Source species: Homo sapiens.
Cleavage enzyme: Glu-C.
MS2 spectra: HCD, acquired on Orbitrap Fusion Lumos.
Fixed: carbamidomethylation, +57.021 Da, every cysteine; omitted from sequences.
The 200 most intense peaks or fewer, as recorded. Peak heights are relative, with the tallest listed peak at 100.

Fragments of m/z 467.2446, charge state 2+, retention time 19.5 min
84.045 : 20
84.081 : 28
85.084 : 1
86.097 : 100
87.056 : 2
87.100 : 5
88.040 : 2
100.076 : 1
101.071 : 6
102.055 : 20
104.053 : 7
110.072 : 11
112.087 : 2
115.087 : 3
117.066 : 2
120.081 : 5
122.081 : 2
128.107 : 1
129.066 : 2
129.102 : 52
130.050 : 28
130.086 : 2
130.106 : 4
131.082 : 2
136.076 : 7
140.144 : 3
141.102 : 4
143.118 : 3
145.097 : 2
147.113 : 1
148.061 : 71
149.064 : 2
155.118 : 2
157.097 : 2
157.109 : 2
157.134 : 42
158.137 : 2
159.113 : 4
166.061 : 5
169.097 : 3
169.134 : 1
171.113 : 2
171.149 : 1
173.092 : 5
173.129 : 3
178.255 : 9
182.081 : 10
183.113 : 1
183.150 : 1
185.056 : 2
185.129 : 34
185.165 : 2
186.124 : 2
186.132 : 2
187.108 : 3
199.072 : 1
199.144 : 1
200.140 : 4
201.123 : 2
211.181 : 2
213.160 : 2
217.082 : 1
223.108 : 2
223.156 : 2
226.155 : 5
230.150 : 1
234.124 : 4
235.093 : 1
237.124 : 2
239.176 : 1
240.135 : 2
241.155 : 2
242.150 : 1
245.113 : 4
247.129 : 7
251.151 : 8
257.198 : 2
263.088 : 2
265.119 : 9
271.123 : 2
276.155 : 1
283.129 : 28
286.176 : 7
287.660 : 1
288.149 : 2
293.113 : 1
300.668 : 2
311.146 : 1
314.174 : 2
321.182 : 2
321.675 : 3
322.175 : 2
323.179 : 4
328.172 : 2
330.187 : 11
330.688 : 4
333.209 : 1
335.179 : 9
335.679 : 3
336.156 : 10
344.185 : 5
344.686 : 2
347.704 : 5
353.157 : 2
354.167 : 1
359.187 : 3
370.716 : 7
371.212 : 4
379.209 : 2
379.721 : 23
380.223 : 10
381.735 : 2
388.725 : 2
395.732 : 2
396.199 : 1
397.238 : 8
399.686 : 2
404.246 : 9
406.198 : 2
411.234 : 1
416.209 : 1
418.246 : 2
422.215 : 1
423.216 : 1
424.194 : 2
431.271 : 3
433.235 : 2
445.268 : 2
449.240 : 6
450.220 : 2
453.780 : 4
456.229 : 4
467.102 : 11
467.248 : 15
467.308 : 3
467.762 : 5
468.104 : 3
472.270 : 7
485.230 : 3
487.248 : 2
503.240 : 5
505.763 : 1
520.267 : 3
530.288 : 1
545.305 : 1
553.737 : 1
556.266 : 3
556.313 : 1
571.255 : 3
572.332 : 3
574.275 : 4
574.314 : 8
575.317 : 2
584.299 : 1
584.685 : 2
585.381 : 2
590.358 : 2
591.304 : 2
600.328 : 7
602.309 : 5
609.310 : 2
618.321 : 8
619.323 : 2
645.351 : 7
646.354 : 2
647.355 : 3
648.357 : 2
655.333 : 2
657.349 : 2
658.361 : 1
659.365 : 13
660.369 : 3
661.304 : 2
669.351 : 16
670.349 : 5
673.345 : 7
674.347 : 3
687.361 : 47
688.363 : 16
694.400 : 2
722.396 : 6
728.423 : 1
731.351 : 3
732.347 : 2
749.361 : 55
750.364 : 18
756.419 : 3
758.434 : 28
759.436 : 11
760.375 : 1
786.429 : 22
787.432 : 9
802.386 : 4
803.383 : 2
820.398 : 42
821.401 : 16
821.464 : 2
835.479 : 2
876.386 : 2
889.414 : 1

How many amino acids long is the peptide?
Its length is 8 residues.

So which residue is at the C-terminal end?
Glutamate (E)

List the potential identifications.
LAMRQSVE (0.99)

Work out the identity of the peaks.
Imm-E-H2O 84.045
Imm-L/I 86.097
Imm-L/I M+1 87.100
Imm-Q 101.071
Imm-E 102.055
Imm-M 104.053
Imm-R-NH3 112.087
y1-H2O 130.050
y1 148.061
y1 M+1 149.064
a2 157.134
a2 M+1 158.137
int. SV-CO 159.113
int. SV-H2O 169.097
b2 185.129
b2 M+1 186.132
int. SV 187.108
y2 247.129
int. MR 288.149
b5^2 300.668
b6-H2O^2 335.179
b6-H2O^2 M+1 335.679
b6^2 344.185
b6^2 M+1 344.686
int. AMR 359.187
int. MRQ 416.209
prec^2 467.248
b4 472.270
int. AMRQ 487.248
int. MRQS 503.240
a5 572.332
b5 600.328
y5 618.321
y5 M+1 619.323
a6 659.365
a6 M+1 660.369
b6-H2O 669.351
b6-H2O M+1 670.349
b6 687.361
b6 M+1 688.363
y6-H2O 731.351
y6-H2O M+1 732.347
y6 749.361
y6 M+1 750.364
a7 758.434
a7 M+1 759.436
b7 786.429
b7 M+1 787.432
y7-H2O 802.386
y7-H2O M+1 803.383
y7 820.398
y7 M+1 821.401

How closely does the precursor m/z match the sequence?
Computed m/z 467.2448, giving -0.3 ppm error.

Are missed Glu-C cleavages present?
No site was missed.

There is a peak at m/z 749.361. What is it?
Assignment for m/z 749.361: y6, i.e. the last 6 residues (MRQSVE), charge 1+.

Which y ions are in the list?
y1, y2, y5, y6 and y7.